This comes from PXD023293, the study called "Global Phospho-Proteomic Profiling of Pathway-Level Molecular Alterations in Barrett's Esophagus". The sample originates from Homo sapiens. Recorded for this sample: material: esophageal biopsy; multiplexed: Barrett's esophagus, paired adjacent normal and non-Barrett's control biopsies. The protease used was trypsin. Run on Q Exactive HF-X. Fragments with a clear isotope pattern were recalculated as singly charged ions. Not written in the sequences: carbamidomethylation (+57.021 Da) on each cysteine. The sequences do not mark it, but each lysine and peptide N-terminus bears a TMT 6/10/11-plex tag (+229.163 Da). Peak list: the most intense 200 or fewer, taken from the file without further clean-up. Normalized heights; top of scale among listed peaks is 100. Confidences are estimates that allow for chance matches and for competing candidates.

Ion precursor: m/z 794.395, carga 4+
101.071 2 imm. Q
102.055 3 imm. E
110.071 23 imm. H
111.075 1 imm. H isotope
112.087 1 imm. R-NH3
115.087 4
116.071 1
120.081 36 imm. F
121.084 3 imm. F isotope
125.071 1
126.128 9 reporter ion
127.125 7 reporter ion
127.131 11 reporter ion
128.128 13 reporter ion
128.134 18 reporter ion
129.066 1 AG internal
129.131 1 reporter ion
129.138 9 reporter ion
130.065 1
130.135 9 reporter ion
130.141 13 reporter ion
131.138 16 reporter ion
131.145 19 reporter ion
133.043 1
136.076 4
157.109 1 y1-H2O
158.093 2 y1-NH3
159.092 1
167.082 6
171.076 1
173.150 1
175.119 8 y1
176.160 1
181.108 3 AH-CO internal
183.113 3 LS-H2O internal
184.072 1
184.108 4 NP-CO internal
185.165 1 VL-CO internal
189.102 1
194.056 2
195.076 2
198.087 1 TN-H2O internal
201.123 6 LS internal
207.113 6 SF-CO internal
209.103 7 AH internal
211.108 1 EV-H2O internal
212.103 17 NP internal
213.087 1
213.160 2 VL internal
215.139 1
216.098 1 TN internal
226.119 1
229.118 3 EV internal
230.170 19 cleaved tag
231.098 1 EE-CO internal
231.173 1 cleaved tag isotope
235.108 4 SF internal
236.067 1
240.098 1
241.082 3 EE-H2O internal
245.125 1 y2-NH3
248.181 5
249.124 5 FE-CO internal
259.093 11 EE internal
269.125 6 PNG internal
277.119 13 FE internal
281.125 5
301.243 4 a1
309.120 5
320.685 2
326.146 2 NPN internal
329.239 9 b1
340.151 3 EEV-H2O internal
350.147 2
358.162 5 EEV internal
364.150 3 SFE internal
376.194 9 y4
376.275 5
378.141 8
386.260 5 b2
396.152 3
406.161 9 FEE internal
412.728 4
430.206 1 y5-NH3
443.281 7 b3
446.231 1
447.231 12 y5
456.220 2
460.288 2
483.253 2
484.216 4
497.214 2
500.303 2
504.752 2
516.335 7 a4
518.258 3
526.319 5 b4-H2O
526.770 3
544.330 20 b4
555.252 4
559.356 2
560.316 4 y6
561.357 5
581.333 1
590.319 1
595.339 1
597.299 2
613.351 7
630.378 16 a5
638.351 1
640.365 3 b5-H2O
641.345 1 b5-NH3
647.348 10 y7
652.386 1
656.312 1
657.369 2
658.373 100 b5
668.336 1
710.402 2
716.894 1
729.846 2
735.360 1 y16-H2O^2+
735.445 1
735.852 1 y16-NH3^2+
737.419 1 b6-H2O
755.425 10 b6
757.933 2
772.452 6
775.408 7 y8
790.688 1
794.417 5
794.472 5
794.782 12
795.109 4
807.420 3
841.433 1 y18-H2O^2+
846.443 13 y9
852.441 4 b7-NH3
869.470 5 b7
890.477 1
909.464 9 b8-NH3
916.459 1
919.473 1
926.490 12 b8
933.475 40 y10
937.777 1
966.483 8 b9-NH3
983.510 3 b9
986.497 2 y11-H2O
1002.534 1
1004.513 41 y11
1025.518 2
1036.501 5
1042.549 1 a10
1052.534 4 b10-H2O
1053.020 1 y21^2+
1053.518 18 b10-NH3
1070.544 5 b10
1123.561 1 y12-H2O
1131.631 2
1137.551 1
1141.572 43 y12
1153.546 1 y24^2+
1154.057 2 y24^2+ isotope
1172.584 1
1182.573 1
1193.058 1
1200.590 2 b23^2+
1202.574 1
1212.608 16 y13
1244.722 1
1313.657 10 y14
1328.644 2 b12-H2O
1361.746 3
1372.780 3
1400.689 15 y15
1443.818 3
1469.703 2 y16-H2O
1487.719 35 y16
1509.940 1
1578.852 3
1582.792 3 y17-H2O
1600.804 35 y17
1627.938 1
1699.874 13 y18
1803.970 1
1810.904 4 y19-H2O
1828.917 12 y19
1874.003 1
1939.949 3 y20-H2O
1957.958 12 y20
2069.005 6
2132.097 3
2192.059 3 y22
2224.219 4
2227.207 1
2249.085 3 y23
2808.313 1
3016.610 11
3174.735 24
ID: VGGTNPNGGSFEEVLSSTAHASAQSLAGGSR [99%]
Modifications: only the fixed ones
Theoretical neutral mass: 3173.5540 Da
Share of listed intensity explained: 79%
Taxon: Homo sapiens
Observed mass: 3173.551 Da